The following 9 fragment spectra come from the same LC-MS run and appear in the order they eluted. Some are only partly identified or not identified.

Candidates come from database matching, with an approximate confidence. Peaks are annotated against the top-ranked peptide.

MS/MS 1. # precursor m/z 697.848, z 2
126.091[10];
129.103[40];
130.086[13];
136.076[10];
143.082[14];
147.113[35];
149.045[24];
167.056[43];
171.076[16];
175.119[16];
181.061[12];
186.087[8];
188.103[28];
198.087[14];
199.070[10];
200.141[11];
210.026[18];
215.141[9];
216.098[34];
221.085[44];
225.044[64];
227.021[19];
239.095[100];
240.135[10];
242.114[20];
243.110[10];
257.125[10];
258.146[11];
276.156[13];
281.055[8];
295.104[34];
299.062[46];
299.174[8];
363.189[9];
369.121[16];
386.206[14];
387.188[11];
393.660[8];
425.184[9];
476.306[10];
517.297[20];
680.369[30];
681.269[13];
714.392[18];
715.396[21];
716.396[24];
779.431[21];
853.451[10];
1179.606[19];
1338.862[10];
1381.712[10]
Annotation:
mz,ion
129.103,y1-H2O
130.086,y1-NH3
136.076,imm. Y
147.113,y1
188.103,a2
198.087,b2-H2O
199.070,b2-NH3
216.098,b2
258.146,y2-H2O
276.156,y2
386.206,y3-H2O
387.188,y3-NH3
517.297,y4
680.369,y5
779.431,y6
1179.606,y10
Suggested sequence: NTSANQVYLQEK
P(correct): 95%
Cleavages seen: 6 of 11
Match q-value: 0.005

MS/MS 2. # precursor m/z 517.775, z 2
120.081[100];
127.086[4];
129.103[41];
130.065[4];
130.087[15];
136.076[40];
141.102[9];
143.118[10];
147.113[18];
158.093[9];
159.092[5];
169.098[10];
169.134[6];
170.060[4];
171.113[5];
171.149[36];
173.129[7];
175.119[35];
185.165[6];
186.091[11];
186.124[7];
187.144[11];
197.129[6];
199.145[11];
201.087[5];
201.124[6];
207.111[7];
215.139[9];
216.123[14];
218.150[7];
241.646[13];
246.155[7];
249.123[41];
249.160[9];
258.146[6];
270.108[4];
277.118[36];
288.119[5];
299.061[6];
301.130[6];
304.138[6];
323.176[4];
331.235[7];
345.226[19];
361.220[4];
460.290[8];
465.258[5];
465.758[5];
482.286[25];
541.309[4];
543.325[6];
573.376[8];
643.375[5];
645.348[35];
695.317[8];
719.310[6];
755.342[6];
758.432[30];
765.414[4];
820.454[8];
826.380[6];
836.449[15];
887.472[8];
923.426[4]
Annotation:
mz,ion
120.081,imm. F
136.076,imm. Y
143.118,GI-CO internal
158.093,y1-NH3
171.113,GI internal
175.119,y1
241.646,y4++
249.123,a2
277.118,b2
301.130,YH internal
323.176,y5++
345.226,y3
465.258,y4-NH3
482.286,y4
645.348,y5
758.432,y6
887.472,y7
Suggested sequence: FEIYHGIR
P(correct): 95%
Cleavages seen: 6 of 7
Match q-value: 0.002

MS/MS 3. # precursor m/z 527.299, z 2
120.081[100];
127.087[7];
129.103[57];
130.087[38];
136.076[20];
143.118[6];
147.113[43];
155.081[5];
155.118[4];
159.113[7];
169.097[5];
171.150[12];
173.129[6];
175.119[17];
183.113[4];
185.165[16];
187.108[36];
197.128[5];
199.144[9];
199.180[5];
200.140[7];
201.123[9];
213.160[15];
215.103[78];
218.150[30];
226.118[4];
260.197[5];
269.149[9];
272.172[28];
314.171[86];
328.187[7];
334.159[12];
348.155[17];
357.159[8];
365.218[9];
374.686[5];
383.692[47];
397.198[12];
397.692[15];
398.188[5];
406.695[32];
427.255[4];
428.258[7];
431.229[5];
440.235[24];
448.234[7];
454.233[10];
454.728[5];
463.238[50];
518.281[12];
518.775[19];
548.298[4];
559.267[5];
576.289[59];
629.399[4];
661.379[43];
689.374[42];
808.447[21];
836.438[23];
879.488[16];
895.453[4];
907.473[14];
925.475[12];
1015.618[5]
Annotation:
mz,ion
120.081,imm. F
129.103,y1-H2O
130.087,y1-NH3
147.113,y1
200.140,y2-H2O
201.123,y2-NH3
218.150,y2
365.218,y3
440.235,y8-H2O++
548.298,a5
559.267,b5-NH3
576.289,b5
661.379,a6
689.374,b6
808.447,a7
836.438,b7
879.488,a8
907.473,b8
Suggested sequence: RGFTNIFAK
P(correct): 45%

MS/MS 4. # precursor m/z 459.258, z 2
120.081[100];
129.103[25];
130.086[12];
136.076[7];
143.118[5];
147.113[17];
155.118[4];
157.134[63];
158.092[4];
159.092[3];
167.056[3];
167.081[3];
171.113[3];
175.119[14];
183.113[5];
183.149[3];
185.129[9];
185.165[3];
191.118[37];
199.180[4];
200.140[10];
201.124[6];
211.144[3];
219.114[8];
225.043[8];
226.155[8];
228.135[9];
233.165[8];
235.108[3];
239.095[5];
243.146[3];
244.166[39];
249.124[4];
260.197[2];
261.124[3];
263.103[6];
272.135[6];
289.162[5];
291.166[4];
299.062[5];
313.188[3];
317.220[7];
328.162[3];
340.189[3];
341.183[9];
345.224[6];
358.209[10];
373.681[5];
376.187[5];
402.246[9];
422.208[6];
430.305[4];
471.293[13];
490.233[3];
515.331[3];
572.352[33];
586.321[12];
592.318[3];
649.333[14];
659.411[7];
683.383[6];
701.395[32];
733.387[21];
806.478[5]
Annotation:
mz,ion
120.081,imm. F
129.103,y1-H2O
130.086,y1-NH3
147.113,y1
157.134,a2
185.129,b2
200.140,IN-CO internal
226.155,y2-H2O
228.135,IN internal
235.108,FD-CO internal
244.166,y2
263.103,FD internal
341.183,y3-NH3
358.209,y3
376.187,IFD internal
471.293,y4
490.233,FDIN internal
586.321,y5
733.387,y6
Suggested sequence: AIFDINPK
P(correct): 95%
Cleavages seen: 6 of 7
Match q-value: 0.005

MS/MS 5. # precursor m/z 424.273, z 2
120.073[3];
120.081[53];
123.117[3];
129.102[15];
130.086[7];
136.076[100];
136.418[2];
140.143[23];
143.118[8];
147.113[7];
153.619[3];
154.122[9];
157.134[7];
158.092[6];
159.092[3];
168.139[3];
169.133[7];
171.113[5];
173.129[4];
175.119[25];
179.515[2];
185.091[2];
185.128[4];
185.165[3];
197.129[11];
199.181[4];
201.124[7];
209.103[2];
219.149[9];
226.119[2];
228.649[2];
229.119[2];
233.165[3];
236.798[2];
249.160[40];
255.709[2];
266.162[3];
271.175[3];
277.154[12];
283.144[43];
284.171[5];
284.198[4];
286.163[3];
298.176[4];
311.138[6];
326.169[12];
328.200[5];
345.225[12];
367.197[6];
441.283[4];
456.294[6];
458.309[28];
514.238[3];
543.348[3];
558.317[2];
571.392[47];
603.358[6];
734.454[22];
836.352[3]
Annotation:
mz,ion
136.076,imm. Y
143.118,IG-CO internal
158.092,y1-NH3
171.113,IG internal
175.119,y1
249.160,a2
271.175,y2-NH3
277.154,b2
284.198,IIG internal
328.200,y3-NH3
345.225,y3
441.283,y4-NH3
458.309,y4
571.392,y5
734.454,y6
Suggested sequence: IYIIGLR
P(correct): 90%
Cleavages seen: 5 of 6
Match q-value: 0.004

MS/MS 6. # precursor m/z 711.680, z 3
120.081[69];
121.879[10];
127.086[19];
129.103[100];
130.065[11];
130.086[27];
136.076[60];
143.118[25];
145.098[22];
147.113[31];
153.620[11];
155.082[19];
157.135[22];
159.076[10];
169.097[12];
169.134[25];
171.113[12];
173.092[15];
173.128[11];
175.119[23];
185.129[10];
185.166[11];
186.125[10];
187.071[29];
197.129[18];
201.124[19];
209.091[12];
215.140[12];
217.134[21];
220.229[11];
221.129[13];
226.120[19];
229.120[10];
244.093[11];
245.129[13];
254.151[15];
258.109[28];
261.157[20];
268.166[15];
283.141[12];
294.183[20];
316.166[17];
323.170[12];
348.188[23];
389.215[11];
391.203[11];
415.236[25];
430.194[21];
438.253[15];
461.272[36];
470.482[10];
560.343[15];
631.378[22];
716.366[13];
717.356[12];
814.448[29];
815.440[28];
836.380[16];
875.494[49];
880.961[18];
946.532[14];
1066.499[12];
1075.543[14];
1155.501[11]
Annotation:
mz,ion
120.081,imm. F
129.103,y1-H2O
130.086,y1-NH3
147.113,y1
254.151,PVG internal
261.157,y2
283.141,b3-H2O
316.166,APF internal
348.188,y3
415.236,PFAV internal
430.194,b4
438.253,y8++
461.272,y4
560.343,y5
631.378,y6
875.494,y8
946.532,y9
Suggested sequence: DGKEPVGSMGNDAPFAVLSNK
P(correct): 90%
Cleavages seen: 9 of 20
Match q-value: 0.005

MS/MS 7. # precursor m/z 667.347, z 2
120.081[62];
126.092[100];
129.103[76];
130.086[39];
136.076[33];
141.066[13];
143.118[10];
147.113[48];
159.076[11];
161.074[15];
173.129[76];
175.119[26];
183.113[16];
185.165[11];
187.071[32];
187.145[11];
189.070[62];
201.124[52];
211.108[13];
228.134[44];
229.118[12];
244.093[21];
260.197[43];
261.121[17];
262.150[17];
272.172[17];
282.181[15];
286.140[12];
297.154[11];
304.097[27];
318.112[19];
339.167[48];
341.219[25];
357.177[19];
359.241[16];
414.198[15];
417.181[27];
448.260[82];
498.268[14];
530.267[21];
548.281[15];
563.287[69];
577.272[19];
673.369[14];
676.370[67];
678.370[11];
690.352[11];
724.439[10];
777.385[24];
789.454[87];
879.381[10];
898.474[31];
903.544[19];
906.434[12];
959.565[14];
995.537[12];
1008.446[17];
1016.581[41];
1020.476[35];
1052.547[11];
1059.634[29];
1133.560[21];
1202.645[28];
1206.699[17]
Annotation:
mz,ion
173.129,a2
175.119,y1
183.113,b2-H2O
201.124,b2
262.150,y2
577.272,y4
690.352,y5
777.385,y6
906.434,y7
1020.476,y8
1133.560,y9
Suggested sequence: SIINESIWESR
P(correct): 90%
Cleavages seen: 8 of 10
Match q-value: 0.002

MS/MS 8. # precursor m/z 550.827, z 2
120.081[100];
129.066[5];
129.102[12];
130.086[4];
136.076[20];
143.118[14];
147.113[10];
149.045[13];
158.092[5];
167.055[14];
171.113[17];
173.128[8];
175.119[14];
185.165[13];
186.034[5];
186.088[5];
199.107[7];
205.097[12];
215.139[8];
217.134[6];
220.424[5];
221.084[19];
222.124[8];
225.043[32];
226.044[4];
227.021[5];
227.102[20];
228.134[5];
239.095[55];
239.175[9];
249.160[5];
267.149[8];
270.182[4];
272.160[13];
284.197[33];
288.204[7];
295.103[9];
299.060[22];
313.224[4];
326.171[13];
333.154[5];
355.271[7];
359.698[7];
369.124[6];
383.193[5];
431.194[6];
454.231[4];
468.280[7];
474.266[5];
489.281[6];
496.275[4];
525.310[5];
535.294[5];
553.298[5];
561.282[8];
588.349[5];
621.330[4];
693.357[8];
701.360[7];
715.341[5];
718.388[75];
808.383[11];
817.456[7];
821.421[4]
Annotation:
mz,ion
120.081,imm. F
143.118,a2
158.092,y1-NH3
171.113,b2
175.119,y1
270.182,GLV internal
284.197,b3
288.204,y2
359.698,y6++
431.194,PFGE internal
474.266,y4
621.330,y5
701.360,y6-NH3
718.388,y6
817.456,y7
Suggested sequence: LGLVPFGEIR
P(correct): 98%
Cleavages seen: 7 of 9
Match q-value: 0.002

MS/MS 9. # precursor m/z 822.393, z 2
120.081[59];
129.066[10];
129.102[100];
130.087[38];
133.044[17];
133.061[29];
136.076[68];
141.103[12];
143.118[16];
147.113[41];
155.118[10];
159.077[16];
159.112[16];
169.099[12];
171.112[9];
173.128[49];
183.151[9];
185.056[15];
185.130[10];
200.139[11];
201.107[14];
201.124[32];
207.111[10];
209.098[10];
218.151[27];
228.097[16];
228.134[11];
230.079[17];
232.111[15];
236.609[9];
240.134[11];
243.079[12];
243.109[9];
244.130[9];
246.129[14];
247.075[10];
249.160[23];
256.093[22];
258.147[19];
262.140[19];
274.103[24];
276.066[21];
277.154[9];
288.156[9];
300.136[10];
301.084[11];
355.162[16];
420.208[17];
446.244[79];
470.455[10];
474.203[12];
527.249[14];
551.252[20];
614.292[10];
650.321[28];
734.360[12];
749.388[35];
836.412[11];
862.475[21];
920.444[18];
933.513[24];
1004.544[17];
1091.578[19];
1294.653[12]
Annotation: -
Suggested sequence: unassigned

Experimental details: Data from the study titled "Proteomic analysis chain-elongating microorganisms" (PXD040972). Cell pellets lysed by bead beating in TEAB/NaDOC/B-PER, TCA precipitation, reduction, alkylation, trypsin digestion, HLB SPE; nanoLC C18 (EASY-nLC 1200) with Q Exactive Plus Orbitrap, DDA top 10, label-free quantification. Proteolysis: trypsin. Fragmentation = HCD.